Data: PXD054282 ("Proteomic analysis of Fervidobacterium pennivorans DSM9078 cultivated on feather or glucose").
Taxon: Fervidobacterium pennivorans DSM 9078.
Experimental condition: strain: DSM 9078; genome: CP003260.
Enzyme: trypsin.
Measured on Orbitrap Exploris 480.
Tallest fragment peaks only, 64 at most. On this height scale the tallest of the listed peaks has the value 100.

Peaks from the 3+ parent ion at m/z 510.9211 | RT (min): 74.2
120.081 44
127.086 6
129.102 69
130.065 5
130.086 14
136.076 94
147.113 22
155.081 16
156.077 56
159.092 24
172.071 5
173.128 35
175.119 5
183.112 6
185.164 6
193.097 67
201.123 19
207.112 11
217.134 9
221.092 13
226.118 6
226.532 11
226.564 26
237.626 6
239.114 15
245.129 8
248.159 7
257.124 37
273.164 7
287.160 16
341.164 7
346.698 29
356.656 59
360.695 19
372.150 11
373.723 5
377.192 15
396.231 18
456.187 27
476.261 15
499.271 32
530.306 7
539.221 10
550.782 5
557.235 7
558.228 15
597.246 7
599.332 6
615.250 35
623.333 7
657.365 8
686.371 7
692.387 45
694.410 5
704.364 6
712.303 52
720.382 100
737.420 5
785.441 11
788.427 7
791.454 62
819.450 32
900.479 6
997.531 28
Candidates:
  GYRVPFVPGWDTH - 99%
Calculated monoisotopic mass: 1529.7415 Da; Bond coverage: 11 of 12; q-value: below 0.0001; Source protein: Isoleucine--tRNA ligase (ileS, Q9XDB4); Position in protein: 85-97; Organism: Fervidobacterium pennivorans; Order not shown by the fragments: G1-Y2
Peaks accounted for: 156.077 = y1, 257.124 = y2, 372.150 = y3, 558.228 = y4, 615.250 = y5, 712.303 = y6, 356.656 = y6++, 221.092 = b2, 377.192 = b3, 476.261 = b4, 287.160 = b5++, 720.382 = b6, 360.695 = b6++, 819.450 = b7, 239.114 = y2-H2O, 597.246 = y5-H2O, 193.097 = a2, 692.387 = a6, 791.454 = a7, 127.086 = int(PG-CO), 155.081 = int(PG), 217.134 = int(PF-CO), 245.129 = int(PF), 456.187 = int(PGWD), 557.235 = int(PGWDT), 120.081 = imm F, 136.076 = imm Y, 159.092 = imm W